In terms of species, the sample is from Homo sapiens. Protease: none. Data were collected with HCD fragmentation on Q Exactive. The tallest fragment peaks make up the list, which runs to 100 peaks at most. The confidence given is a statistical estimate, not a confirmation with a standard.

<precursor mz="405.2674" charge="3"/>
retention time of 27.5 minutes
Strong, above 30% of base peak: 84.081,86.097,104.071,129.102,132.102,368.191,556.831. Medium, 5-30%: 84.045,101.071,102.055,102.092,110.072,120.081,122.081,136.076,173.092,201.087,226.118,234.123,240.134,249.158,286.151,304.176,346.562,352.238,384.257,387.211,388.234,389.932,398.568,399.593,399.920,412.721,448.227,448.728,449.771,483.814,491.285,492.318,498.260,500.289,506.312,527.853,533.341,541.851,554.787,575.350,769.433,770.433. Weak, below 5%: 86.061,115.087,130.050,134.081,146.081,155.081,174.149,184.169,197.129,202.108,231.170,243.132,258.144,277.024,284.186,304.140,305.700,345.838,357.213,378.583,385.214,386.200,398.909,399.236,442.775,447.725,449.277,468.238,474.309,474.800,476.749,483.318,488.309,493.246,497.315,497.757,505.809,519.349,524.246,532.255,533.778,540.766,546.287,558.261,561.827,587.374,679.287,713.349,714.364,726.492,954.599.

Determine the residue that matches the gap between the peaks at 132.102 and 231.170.
Subtraction gives 99.068, which matches the residue mass of valine (V) (99.068).

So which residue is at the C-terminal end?
Leucine or isoleucine, i.e. L/I.

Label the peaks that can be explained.
y1: 132.102
y2: 231.170
y4: 488.309
y5: 587.374
b2: 258.144
b6: 726.492
b8 2+: 492.318
b9 2+: 541.851
b2-H2O: 240.134
b4-NH3: 497.315
b4-NH3 2+: 249.158
b5-NH3 2+: 305.700
b8-H2O 2+: 483.318
b9-NH3 2+: 533.341
prec-NH3 3+: 399.593
internal VKE: 357.213
immonium E-H2O: 84.045
immonium K-NH3: 84.081
immonium L/I: 86.097
immonium E: 102.055

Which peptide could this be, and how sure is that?
KEKKLVKEVI (99%)

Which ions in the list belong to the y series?
y1, y2, y4 and y5.